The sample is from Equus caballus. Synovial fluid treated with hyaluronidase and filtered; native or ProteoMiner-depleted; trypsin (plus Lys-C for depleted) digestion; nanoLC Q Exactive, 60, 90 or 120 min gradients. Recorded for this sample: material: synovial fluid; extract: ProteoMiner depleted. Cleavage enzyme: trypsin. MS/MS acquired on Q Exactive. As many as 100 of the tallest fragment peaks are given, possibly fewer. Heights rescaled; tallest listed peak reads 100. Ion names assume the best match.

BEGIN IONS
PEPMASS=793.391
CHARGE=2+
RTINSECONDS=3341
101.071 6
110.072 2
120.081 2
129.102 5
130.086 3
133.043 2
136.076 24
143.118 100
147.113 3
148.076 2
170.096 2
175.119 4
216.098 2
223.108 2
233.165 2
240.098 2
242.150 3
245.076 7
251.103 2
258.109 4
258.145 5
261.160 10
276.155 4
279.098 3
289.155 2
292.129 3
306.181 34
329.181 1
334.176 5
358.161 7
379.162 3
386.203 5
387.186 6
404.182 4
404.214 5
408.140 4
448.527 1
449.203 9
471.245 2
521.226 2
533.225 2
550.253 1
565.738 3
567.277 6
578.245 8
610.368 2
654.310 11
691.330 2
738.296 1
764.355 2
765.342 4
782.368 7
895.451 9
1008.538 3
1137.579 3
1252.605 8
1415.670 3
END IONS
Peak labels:
147.113	y1 +K
276.155	y2 +E
404.214	y3 +Q
567.277	y4 +Y
654.310	y5 +S
782.368	y6 +Q
895.451	y7 +L
1008.538	y8 +L
1137.579	y9 +E
1252.605	y10 +D
1415.670	y11 +Y
334.176	b2 +[Carbamidomethyl]-LY
449.203	b3 +D
578.245	b4 +E
691.330	b5 +L
129.102	y1-H2O
130.086	y1-NH3
258.145	y2-H2O
386.203	y3-H2O
387.186	y3-NH3
550.253	y4-NH3
764.355	y6-H2O
765.342	y6-NH3
143.118	a1
306.181	a2
216.098	int. QS
223.108	int. SY-CO
240.098	int. QE-H2O
242.150	int. LQ
245.076	int. DE
251.103	int. SY
258.109	int. QE
279.098	int. YD
292.129	int. YQ
329.181	int. LQS
358.161	int. DEL
379.162	int. QSY
408.140	int. YDE
471.245	int. DELL
521.226	int. YDEL
101.071	immonium Q
136.076	immonium Y
Candidate: [Carbamidomethyl]-LYDELLQSYQEK
Estimated probability: 0.90
Modified residues: carbamidomethylation on the N-terminus
Elemental formula: C71H108N16O25
Matched intensity: 89%
Backbone bonds with an ion: 11 of 11
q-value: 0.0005
Organism: Equus caballus